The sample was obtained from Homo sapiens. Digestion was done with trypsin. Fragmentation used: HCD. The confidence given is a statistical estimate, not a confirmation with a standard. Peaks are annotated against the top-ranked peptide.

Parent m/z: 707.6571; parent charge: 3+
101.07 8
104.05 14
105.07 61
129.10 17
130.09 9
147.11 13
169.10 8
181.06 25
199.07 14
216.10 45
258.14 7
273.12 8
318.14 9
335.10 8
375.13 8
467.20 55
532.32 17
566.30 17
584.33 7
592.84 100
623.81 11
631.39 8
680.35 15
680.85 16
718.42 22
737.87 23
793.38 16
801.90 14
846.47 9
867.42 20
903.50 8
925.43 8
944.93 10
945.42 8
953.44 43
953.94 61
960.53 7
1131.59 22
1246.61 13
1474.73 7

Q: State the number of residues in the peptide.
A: The peptide is 19 residues long.

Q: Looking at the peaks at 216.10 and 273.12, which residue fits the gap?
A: Subtraction gives 57.02, which matches the residue mass of glycine (G) (57.02).

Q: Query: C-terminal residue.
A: Lysine (K).

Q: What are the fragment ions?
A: 147.11 y1+ +K, 532.32 y4+ +TRQ, 631.39 y5+ +V, 718.42 y6+ +S, 846.47 y7+ +Q, 960.53 y8+ +N, 1131.59 y10+ +GN, 566.30 y10++, 1246.61 y11+ +N[Deamidated], 623.81 y11++, 680.35 y12++ +L, 1474.73 y13+ +D, 737.87 y13++, 801.90 y14++ +Q, 867.42 y15++ +M, 953.44 y17++ +GD, 216.10 b2+ +SQ, 273.12 b3+ +G, 129.10 y1-H2O+, 130.09 y1-NH3+, 258.14 y2-NH3+, 793.38 y14-NH3++, 944.93 y17-NH3++, 199.07 b2-NH3+, 375.13 DMQ internal, 101.07 imm(Q), 104.05 imm(M), 680.85 y12++ 13C, 953.94 y17++ 13C

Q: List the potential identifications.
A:
#1 SQGDMQDLN[Deamidated]GNNQSVTRQK, probability 99%

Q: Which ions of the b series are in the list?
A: b2 and b3.

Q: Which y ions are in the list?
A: y1, y4, y5, y6, y7, y8, y10, y11, y12, y13, y14, y15 and y17.

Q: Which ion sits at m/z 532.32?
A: The peak at m/z 532.32 is y4+: the last 4 residues (TRQK), charge 1+.

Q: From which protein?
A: Signal transducer and activator of transcription 3 (STAT3, P40763), residues 181 to 199.